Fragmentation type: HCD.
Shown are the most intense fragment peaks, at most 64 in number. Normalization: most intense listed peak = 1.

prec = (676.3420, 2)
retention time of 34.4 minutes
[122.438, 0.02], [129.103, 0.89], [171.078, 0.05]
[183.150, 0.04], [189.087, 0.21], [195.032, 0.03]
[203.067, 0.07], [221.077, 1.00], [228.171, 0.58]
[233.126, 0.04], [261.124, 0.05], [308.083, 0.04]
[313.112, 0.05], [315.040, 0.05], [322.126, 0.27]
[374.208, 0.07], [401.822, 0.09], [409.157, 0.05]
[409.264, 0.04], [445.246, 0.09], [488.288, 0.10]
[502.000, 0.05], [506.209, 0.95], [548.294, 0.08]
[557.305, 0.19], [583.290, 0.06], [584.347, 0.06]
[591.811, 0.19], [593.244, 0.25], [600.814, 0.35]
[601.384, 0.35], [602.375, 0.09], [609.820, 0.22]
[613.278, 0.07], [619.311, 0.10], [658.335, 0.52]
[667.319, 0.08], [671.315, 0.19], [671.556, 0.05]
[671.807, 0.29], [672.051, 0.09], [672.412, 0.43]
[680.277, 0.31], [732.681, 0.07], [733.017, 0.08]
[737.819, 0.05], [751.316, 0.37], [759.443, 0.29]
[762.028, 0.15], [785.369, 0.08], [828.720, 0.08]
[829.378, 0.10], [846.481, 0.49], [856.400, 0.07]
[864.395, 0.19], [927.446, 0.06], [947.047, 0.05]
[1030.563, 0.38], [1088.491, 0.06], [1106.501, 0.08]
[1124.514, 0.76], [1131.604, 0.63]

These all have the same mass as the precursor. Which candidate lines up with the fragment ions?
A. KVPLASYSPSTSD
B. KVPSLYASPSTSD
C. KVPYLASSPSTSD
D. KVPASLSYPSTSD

(C)
Count the b and y ions that match: 12 for A, 12 for B, 17 for C and 10 for D.

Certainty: 0.99
Ion assignments:
mz,ion
221.077,y2
506.209,y5
1124.514,y11
1131.604,b11
228.171,b2
846.481,b8
672.412,b6
1030.563,b10
751.316,y8
600.814,b12-H2O++
680.277,y7
759.443,b7
322.126,y3
593.244,y6
609.820,b12++
189.087,int ST
864.395,y9
557.305,b11-H2O++
488.288,b4
619.311,int PYLASS
445.246,int PYLA
1106.501,y11-H2O
203.067,y2-H2O
374.208,int PYL
584.347,b5-NH3
171.078,int ST-H2O
409.157,y4
261.124,int PY